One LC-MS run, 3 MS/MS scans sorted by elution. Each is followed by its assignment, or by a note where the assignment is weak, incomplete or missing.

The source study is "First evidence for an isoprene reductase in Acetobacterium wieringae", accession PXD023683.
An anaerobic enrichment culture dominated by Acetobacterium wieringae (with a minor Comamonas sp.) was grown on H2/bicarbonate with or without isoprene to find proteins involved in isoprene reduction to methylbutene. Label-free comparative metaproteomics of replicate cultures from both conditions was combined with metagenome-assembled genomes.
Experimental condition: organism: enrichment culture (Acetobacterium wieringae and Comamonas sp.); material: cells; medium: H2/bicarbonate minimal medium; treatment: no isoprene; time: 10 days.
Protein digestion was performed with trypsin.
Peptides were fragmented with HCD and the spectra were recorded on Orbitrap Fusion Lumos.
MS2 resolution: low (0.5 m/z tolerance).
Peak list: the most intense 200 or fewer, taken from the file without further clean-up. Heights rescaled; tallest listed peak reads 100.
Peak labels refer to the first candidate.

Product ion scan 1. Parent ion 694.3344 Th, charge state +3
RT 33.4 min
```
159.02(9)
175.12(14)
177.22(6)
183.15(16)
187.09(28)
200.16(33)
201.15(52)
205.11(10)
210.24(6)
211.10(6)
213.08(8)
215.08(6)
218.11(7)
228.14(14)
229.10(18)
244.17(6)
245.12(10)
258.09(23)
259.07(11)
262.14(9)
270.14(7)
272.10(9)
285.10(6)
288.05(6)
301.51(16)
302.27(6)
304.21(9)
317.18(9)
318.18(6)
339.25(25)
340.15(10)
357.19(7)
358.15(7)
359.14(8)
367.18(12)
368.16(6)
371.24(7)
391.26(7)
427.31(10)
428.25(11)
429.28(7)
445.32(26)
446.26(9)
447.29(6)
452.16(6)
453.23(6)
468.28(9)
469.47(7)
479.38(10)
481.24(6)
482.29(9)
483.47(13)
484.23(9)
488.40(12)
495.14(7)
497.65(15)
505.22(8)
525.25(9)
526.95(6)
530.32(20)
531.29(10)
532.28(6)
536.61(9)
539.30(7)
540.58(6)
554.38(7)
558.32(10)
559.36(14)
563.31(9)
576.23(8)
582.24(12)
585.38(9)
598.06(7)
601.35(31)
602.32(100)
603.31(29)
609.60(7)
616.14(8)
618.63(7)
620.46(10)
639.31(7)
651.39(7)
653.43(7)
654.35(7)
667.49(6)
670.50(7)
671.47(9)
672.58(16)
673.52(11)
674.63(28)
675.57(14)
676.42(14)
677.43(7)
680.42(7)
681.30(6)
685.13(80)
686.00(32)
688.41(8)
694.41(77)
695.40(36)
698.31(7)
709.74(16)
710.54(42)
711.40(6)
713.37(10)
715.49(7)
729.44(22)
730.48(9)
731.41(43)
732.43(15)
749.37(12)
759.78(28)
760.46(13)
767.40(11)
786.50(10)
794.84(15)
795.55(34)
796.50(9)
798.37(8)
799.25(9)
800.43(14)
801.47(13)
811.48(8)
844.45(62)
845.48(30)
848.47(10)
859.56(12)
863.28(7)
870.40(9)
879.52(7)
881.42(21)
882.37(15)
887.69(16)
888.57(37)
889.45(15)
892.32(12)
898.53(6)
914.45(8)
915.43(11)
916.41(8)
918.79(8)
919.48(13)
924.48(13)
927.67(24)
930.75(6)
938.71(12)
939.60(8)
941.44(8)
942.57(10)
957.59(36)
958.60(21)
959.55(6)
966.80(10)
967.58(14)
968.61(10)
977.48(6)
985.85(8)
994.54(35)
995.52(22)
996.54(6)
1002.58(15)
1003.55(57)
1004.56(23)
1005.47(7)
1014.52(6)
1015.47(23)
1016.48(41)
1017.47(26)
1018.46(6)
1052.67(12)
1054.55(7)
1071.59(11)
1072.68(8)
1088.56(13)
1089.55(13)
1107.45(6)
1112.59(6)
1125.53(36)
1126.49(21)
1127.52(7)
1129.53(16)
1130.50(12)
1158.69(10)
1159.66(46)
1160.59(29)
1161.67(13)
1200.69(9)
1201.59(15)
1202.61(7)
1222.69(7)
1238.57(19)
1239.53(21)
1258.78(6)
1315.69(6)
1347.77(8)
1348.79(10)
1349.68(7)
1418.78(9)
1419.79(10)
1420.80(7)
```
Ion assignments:
175.12  y1
177.22  a2
187.09  b2-H2O
205.11  b2
304.21  y2
530.32  y4
563.31  b6
601.35  y5
710.54  y12++
729.44  y6
730.48  y6 isotope
795.55  y14++
844.45  y7
845.48  y7 isotope
888.57  y16++
957.59  y8
958.60  y8 isotope
967.58  y18++
1201.59  y10
1202.61  y10 isotope
1348.79  y11
1349.68  y11 isotope
1419.79  y12
1420.80  y12 isotope
Possible peptides:
1. FGTGEAVAFEN[+0.9840]IDKAPEER (confidence 0.80)

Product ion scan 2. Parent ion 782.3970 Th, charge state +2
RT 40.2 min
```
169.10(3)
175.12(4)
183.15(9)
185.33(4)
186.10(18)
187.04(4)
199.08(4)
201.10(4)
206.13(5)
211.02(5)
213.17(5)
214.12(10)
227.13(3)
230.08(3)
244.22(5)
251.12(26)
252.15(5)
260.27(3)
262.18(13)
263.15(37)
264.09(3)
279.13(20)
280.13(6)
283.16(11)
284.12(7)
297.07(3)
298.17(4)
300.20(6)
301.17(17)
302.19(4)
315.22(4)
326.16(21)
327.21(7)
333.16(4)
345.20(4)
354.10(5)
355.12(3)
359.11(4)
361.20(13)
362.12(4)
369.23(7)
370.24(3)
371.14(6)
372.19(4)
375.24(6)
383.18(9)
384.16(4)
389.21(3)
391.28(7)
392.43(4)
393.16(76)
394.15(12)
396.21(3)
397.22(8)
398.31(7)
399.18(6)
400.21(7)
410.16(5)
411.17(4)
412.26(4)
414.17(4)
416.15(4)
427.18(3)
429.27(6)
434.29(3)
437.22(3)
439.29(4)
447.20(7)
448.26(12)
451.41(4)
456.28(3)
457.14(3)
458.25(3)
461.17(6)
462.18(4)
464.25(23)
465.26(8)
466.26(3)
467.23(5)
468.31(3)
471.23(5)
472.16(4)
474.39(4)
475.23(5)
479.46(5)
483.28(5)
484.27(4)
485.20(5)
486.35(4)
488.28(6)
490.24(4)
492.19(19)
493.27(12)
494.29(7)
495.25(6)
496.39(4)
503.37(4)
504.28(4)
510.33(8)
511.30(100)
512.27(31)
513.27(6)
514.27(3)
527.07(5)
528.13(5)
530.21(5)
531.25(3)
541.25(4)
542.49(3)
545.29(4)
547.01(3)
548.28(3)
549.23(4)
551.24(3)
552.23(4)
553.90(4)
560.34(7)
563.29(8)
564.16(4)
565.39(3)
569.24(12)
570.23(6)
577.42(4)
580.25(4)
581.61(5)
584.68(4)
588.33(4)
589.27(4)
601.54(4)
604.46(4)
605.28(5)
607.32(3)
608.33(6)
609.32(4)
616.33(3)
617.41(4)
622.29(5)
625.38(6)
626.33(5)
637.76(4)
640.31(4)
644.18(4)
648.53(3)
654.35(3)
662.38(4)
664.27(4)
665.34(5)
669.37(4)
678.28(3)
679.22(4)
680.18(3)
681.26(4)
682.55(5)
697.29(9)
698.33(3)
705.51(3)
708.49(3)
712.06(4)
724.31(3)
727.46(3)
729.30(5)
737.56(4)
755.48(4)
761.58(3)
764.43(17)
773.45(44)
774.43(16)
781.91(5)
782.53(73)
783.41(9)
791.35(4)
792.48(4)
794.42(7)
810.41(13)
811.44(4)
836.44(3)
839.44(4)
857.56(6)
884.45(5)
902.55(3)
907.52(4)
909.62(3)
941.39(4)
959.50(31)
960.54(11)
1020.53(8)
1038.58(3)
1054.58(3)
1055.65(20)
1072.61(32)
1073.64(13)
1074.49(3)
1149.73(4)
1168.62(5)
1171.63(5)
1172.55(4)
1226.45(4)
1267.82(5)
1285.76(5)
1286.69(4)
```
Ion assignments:
251.12  a2
263.15  y2
279.13  b2
391.28  y3
393.16  b3
394.15  b3 isotope
448.26  y4
464.25  a4
475.23  b4-NH3
492.19  b4
563.29  y5
588.33  b5-NH3
605.28  b5
662.38  b6
791.35  b7
884.45  y8-H2O
959.50  y9
960.54  y9 isotope
1054.58  y10-H2O
1055.65  y10-NH3
1072.61  y10
1073.64  y10 isotope
1171.63  y11
1172.55  y11 isotope
Possible peptides:
1. MFNVLGEPIDGKPF (confidence 0.99)
Molecular formula: C73H110N16O20S
Explained intensity: 25%
Residues the ladder does not order: M1-F2, P8-I9, P13-F14

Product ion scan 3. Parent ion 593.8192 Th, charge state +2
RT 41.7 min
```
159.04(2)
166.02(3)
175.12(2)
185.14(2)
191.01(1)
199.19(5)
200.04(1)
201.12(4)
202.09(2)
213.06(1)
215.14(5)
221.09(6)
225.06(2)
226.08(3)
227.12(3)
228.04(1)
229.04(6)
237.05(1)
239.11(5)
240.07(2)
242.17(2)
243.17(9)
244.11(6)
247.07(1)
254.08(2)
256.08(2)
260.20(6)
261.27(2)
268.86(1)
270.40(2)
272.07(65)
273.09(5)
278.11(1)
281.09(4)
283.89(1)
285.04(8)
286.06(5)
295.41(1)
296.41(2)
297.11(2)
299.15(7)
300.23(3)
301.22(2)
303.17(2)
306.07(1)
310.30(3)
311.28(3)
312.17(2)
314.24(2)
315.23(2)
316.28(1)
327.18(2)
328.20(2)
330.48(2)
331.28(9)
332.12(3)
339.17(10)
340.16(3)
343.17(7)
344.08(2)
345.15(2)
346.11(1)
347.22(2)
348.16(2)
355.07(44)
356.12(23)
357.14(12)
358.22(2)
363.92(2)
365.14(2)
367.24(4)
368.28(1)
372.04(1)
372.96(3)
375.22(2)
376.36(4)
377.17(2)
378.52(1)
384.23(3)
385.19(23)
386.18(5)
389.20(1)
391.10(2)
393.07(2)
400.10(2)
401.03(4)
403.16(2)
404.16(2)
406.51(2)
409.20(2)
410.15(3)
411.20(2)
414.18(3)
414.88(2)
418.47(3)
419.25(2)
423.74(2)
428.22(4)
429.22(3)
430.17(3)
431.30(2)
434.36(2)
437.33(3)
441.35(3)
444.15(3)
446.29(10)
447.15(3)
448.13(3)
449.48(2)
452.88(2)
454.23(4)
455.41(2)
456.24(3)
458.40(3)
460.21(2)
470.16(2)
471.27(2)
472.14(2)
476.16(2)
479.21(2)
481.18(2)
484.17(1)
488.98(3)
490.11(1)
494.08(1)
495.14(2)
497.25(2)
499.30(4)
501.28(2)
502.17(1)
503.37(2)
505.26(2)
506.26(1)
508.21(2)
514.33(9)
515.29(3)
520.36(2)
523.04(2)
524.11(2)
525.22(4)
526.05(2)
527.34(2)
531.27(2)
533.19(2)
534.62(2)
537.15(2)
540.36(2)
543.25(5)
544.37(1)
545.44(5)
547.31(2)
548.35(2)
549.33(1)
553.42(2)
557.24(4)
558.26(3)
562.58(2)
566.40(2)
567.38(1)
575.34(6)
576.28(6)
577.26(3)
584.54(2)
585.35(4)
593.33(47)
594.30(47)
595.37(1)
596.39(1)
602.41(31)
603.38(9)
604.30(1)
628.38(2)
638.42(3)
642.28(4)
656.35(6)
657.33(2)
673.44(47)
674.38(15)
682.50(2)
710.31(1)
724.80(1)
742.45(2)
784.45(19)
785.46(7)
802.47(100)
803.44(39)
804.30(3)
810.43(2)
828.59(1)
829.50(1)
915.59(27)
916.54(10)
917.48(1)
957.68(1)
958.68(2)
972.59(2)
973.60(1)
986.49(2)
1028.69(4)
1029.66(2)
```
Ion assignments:
159.04  b1
243.17  y2-NH3
254.08  b2-H2O
260.20  y2
272.07  b2
314.24  y3-NH3
331.28  y3
367.24  b3-H2O
368.28  b3-H2O isotope
385.19  b3
386.18  b3 isotope
446.29  y4
447.15  y4 isotope
514.33  b4
515.29  b4 isotope
545.44  y5
602.41  y6
603.38  y6 isotope
642.28  b6
673.44  y7
674.38  y7 isotope
784.45  y8-H2O
802.47  y8
803.44  y8 isotope
915.59  y9
916.54  y9 isotope
1028.69  y10
1029.66  y10 isotope
Possible peptides:
1. [+43.0058]-DLIEAGVDALK (confidence 0.85)
Molecular formula: C51H87N13O19
Explained intensity: 44%
Residues the ladder does not order: L10-K11